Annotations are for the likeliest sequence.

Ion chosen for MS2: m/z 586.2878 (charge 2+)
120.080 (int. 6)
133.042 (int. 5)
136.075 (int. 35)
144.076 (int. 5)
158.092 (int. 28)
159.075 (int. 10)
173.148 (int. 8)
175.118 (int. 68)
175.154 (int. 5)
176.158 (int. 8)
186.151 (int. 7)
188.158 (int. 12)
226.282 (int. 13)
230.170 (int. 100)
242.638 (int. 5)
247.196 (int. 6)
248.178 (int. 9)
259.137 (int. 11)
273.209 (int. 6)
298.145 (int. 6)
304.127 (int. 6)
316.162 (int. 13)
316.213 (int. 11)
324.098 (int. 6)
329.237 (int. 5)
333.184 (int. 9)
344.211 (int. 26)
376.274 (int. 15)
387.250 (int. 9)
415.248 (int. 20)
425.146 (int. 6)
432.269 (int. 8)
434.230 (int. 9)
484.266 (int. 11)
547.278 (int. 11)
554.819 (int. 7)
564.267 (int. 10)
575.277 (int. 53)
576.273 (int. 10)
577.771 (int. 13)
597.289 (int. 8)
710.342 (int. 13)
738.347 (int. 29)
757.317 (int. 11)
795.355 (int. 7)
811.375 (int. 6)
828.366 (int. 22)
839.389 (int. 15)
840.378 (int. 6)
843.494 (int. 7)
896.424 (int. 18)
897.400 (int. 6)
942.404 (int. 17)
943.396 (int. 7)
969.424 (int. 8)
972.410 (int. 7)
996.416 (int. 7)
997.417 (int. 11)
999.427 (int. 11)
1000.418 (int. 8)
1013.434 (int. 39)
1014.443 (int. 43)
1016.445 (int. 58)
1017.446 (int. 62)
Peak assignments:
ion	m/z
y_1 +R	175.118
y_3 +GT	333.184
y_4 +T	434.230
y_5 +Y	597.289
y_6 +C(cam)	757.317
y_7 +A	828.366
b_1 +(tmt)-N	344.211
b_2 +A	415.248
b_3 +C(cam)	575.277
b_4 +Y	738.347
b_5 +T	839.389
b_6 +G	896.424
y_1-NH3	158.092
y_2-NH3	259.137
y_3-NH3	316.162
a_1	316.213
a_2	387.250
a_3	547.278
a_4	710.342
precursor-NH3^2	577.771
internal TG	159.075
internal C(cam)Y	324.098
internal C(cam)YT	425.146
imm C(cam)	133.042
imm Y	136.075
whole tag	230.170
Possible identities:
1) (tmt)-NAC(cam)YTGTR	0.99
PTMs: a TMT 6/10/11-plex tag on the N-terminus and carbamidomethylation on C3; Chemical formula: C45[13C]4H79N14[15N]O16S; Error: -3.8 ppm; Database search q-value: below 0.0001; Precursor neutral mass: 1170.561 Da; Order not shown by the fragments: none

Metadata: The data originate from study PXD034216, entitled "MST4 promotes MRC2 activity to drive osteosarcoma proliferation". organism=Homo sapiens. The sample: strain: SaOS-2; material: osteosarcoma cells; tmt mix: MST4 overexpression and empty vector control, three replicates each. Digestion: trypsin. Data were collected with HCD fragmentation on Orbitrap Fusion.